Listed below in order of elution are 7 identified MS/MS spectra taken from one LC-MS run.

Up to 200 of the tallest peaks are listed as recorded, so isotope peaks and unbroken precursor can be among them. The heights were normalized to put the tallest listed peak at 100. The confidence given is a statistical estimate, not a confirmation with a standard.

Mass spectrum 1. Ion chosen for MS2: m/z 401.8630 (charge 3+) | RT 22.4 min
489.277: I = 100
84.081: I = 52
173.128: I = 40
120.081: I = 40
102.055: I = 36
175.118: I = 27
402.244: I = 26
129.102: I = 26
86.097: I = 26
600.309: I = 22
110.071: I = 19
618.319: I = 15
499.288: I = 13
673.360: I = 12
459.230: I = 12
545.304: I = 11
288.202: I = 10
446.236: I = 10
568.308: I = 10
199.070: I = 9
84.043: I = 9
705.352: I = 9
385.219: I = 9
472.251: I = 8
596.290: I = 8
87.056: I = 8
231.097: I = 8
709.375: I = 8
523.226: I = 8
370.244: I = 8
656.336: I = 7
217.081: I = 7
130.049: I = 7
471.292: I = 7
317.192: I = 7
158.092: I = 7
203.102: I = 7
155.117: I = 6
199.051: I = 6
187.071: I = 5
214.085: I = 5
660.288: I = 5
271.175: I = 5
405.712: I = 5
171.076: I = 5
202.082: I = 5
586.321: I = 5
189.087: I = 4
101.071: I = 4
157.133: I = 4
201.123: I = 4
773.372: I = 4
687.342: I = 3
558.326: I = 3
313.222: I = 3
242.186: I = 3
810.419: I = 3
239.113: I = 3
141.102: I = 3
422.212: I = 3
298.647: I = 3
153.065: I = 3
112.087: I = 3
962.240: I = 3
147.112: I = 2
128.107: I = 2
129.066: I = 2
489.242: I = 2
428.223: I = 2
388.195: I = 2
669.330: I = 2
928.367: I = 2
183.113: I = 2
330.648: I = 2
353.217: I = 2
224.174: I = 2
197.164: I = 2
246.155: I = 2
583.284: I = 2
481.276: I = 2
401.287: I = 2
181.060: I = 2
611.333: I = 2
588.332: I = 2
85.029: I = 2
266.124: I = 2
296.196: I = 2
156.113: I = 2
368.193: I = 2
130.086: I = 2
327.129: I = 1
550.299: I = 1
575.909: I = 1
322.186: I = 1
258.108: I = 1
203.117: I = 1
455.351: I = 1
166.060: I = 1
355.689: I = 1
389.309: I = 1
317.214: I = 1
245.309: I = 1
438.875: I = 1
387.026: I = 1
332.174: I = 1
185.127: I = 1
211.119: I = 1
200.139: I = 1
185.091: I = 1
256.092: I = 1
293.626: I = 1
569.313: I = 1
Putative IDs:
1. SITELHNM(ox)SR, probable
Fragment matches: 173.128 is a2 | 102.055 is immonium E | 175.118 is y1 | 86.097 is immonium L/I | 110.071 is immonium H | 459.230 is y4-64 | 596.290 is y5-64 | 87.056 is immonium N | 709.375 is y6-64 | 523.226 is y4 | 158.092 is y1-17 | 660.288 is y5 | 201.123 is b2 | 773.372 is y6 | 298.647 is y5-64^2 | 112.087 is immonium R-17 | 183.113 is b2-18 | 330.648 is y5^2 | 332.174 is b6-18^2
Likely interfering peptide: FM(ox)THQVEAAR (3+, m/z 402.53): 246.155 is y2 | 317.192 is y3 | 446.236 is y4 | 545.304 is y5 | 673.360 is y6 | 810.419 is y7

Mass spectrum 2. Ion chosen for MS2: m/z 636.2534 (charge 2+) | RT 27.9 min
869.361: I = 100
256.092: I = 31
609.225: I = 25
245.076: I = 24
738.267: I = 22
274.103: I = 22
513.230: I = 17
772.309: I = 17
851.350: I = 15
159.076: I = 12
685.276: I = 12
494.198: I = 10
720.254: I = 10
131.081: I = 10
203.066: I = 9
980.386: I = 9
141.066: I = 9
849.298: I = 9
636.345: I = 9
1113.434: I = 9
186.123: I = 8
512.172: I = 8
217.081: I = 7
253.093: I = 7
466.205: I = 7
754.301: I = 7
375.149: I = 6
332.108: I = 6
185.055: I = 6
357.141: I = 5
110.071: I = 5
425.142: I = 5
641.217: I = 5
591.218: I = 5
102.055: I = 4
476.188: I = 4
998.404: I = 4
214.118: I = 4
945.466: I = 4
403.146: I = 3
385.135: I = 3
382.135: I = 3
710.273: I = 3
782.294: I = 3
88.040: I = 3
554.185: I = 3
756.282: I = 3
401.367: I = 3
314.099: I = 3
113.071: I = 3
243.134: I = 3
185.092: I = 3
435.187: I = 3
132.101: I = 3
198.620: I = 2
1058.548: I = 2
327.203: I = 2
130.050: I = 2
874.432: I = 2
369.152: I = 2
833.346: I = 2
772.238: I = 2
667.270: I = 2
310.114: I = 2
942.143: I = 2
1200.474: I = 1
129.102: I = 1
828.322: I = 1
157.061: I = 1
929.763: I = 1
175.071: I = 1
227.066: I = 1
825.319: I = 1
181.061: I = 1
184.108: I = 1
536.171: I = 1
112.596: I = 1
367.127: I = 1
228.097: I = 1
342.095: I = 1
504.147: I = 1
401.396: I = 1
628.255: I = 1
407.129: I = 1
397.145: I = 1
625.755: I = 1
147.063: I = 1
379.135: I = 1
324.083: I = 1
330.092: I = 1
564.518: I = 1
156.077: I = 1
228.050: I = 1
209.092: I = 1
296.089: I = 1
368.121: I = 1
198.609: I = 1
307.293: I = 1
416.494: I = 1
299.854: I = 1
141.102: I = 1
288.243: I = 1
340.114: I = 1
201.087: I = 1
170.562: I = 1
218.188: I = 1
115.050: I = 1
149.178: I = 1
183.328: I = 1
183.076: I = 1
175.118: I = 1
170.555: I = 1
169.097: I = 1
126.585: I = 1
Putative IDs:
1. ASDEPSGDHDEL, secure
Fragment matches: 869.361 is y8 | 256.092 is b3-18 | 609.225 is PSGDHD internal | 245.076 is DE internal | 274.103 is b3 | 513.230 is y4 | 772.309 is y7 | 851.350 is y8-18 | 159.076 is b2 | 685.276 is y6 | 494.198 is PSGDH internal | 131.081 is a2 | 203.066 is SD internal | 980.386 is y9-18 | 141.066 is b2-18 | 1113.434 is y10 | 217.081 is DE-28 internal | 253.093 is DH internal | 754.301 is y7-18 | 375.149 is a4 | 332.108 is SDE internal | 185.055 is SD-18 internal | 357.141 is PSGD internal | 110.071 is immonium H | 425.142 is GDHD internal | 102.055 is immonium E | 998.404 is y9 | 403.146 is b4 | 385.135 is b4-18 | 382.135 is HDE internal | 88.040 is immonium D | 314.099 is SDE-18 internal | 243.134 is y2-18 | 185.092 is PS internal | 435.187 is y8^2 | 132.101 is y1 | 667.270 is y6-18 | 310.114 is GDH internal | 175.071 is SD-28 internal | 227.066 is DE-18 internal | 628.255 is y5 | 397.145 is SGDH internal | 368.121 is DHD internal

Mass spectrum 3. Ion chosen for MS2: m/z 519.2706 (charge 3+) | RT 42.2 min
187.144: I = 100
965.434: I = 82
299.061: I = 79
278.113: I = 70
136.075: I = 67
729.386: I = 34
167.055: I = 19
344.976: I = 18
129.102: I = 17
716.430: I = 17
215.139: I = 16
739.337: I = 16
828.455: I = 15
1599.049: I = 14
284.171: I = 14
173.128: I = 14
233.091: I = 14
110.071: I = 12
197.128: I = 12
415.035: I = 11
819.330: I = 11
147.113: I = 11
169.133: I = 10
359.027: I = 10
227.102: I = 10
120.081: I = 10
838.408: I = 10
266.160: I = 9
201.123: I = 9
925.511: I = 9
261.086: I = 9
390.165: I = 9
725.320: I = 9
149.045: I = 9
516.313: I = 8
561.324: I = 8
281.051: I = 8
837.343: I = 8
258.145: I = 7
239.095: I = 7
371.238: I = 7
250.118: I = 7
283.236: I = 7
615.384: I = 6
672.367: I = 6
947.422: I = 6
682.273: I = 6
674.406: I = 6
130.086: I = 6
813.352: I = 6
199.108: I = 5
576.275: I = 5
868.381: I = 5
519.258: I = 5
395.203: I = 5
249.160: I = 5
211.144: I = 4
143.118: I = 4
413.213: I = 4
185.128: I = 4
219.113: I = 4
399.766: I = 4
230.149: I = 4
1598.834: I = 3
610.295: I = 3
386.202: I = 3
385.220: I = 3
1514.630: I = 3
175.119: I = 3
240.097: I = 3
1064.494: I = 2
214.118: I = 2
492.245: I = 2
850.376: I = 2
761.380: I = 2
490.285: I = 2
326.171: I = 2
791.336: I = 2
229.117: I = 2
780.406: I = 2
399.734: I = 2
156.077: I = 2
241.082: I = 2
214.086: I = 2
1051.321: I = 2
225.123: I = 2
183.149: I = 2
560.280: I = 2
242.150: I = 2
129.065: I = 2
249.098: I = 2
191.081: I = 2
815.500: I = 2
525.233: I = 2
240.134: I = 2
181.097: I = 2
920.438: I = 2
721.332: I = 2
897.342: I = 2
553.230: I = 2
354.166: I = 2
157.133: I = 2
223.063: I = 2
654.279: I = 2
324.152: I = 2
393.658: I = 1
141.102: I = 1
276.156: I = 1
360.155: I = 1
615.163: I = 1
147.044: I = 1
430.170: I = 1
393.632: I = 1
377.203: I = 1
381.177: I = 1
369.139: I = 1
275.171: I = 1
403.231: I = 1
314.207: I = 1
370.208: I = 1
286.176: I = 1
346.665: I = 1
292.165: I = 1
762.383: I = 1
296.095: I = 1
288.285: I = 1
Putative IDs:
1. YKEISC(cam)TLALTEK, probable
Fragment matches: 136.075 is immonium Y | 129.102 is y1-18 | 147.113 is y1 | 561.324 is y5 | 258.145 is y2-18 | 674.406 is y6 | 130.086 is y1-17 | 490.285 is y4 | 276.156 is y2 | 377.203 is y3 | 292.165 is b2
Likely interfering peptide: TIYNVPEYYEHK (3+, m/z 519.25): 215.139 is b2 | 284.171 is y2 | 413.213 is y3 | 492.245 is b4 | 576.275 is y4 | 739.337 is y5 | 868.381 is y6 | 965.434 is y7

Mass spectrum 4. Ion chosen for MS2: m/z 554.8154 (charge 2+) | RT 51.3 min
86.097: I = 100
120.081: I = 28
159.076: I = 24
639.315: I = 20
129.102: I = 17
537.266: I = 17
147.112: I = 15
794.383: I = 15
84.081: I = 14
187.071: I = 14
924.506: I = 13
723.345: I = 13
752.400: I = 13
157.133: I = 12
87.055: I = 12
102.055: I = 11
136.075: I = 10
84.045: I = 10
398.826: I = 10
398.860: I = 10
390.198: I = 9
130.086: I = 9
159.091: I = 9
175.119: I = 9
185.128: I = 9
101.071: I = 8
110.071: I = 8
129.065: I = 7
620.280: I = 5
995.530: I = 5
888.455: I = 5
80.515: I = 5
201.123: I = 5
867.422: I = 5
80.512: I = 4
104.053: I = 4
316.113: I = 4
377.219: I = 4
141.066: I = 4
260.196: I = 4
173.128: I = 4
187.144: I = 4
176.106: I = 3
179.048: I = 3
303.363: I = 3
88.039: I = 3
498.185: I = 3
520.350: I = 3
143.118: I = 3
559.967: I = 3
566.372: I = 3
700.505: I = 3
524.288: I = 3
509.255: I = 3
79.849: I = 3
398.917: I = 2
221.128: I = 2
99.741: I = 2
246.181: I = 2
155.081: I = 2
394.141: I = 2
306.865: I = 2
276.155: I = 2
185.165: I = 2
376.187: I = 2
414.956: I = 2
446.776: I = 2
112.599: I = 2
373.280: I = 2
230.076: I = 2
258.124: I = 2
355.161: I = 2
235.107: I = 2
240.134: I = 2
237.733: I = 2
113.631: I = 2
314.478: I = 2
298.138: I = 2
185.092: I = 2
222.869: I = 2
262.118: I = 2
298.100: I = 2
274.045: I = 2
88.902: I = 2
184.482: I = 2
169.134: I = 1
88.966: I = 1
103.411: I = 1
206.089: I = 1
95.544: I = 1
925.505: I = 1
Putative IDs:
1. IASDTTFLLK, secure
Fragment matches: 86.097 is immonium L/I | 120.081 is immonium F | 129.102 is y1-18 | 147.112 is y1 | 84.081 is immonium K-17 | 924.506 is y8 | 157.133 is a2 | 130.086 is y1-17 | 185.128 is b2 | 995.530 is y9 | 260.196 is y2 | 88.039 is immonium D | 520.350 is y4 | 373.280 is y3 | 925.505 is y8 13C
Likely interfering peptide: AGNDLDFMVK (2+, m/z 555.27): 129.065 is b2 | 246.181 is y2 | 377.219 is y3 | 524.288 is y4 | 639.315 is y5 | 752.400 is y6 | 867.422 is y7

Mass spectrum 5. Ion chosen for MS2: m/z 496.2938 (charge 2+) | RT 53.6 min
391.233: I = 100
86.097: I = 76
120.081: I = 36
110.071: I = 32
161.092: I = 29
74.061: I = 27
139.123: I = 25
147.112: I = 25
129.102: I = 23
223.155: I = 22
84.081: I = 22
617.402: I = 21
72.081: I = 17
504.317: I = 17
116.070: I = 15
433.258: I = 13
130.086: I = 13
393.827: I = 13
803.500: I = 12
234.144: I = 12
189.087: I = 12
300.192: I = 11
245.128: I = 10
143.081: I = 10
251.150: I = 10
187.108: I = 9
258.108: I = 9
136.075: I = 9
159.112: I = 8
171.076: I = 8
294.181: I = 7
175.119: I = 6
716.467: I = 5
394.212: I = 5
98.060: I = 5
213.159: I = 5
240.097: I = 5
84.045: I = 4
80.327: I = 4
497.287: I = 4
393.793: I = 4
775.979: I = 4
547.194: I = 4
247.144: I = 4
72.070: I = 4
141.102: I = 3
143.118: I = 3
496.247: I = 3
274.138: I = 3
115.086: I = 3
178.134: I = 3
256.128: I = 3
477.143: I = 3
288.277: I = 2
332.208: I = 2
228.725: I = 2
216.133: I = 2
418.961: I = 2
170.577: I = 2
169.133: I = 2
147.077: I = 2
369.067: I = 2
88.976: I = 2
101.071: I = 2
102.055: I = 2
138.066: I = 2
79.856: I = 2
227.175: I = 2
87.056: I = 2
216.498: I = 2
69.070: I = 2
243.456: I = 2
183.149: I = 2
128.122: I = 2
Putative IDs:
1. TSSVLLPFK, secure
Fragment matches: 391.233 is y3 | 86.097 is immonium L/I | 120.081 is immonium F | 161.092 is a2 | 74.061 is a1 | 147.112 is y1 | 129.102 is y1-18 | 84.081 is immonium K-17 | 617.402 is y5 | 72.081 is immonium V | 504.317 is y4 | 130.086 is y1-17 | 803.500 is y7 | 189.087 is b2 | 300.192 is SVL internal | 245.128 is PF internal | 187.108 is SV internal | 258.108 is b3-18 | 159.112 is SV-28 internal | 171.076 is b2-18 | 294.181 is y2 | 716.467 is y6 | 213.159 is VL internal | 274.138 is SSV internal | 256.128 is SSV-18 internal | 227.175 is LL internal

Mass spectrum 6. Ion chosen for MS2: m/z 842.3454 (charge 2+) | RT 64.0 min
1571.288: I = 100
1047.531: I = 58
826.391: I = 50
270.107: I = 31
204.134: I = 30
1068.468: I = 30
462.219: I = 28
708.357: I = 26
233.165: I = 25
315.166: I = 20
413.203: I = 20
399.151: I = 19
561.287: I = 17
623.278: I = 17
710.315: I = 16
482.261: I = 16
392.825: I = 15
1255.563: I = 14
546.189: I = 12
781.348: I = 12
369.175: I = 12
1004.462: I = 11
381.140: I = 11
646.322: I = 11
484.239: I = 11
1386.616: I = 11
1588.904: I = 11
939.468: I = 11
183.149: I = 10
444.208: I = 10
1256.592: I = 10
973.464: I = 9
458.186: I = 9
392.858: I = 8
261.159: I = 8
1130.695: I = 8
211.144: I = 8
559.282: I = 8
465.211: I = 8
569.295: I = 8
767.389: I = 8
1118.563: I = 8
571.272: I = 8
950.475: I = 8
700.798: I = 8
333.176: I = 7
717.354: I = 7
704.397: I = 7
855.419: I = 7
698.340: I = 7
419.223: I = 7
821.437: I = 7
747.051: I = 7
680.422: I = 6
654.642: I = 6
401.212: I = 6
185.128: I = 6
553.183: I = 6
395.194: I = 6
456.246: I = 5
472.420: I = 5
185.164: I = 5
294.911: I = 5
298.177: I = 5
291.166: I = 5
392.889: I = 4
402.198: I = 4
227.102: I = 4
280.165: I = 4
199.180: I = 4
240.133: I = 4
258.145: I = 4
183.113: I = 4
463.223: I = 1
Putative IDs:
1. (pyro)-QGDPGDEM(ox)FFVEEGK, secure
Fragment matches: 204.134 is y2 | 462.219 is y4 | 708.357 is y6 | 315.166 is y3-18 | 561.287 is y5 | 381.140 is b4 | 444.208 is y4-18 | 700.798 is y12^2 | 333.176 is y3 | 855.419 is y7 | 553.183 is b6 | 463.223 is y4 13C
Likely interfering peptide: IVENDIITVPLSDAPESTTIQGSK (3+, m/z 843.11): 291.166 is y3 | 419.223 is y4 | 456.246 is b4 | 571.272 is b5 | 821.437 is y8 | 950.475 is y9 | 1047.531 is y10 | 1118.563 is y11

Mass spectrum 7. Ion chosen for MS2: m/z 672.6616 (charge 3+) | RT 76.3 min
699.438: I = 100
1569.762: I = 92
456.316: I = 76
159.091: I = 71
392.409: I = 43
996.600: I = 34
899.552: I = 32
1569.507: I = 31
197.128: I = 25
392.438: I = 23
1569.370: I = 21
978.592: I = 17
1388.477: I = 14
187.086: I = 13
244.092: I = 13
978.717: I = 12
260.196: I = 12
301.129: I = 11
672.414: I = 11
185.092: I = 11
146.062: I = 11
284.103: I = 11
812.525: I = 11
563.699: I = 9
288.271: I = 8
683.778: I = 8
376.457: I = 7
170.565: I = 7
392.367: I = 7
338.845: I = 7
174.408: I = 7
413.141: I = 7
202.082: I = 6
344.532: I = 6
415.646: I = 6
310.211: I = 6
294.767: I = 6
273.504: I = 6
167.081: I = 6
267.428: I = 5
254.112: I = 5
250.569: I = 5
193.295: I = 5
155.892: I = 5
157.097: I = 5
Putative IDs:
1. (ac)-MWNESNESPSLGSVPVIK, probable
Fragment matches: 699.438 is y7 | 456.316 is y4 | 159.091 is immonium W | 996.600 is y10 | 899.552 is y9 | 197.128 is VP internal | 978.592 is y10-18 | 244.092 is NE internal | 260.196 is y2 | 301.129 is WN internal | 185.092 is SP internal | 146.062 is a1 | 812.525 is y8 | 202.082 is SN internal | 310.211 is PVI internal | 167.081 is SP-18 internal | 157.097 is SP-28 internal

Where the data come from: The sample derives from Schistosoma mansoni. Sample conditions: material: esophageal fragment of adult worm; time: adult, 45 days after mouse infection. Protease used: trypsin. Spectra from Q Exactive HF.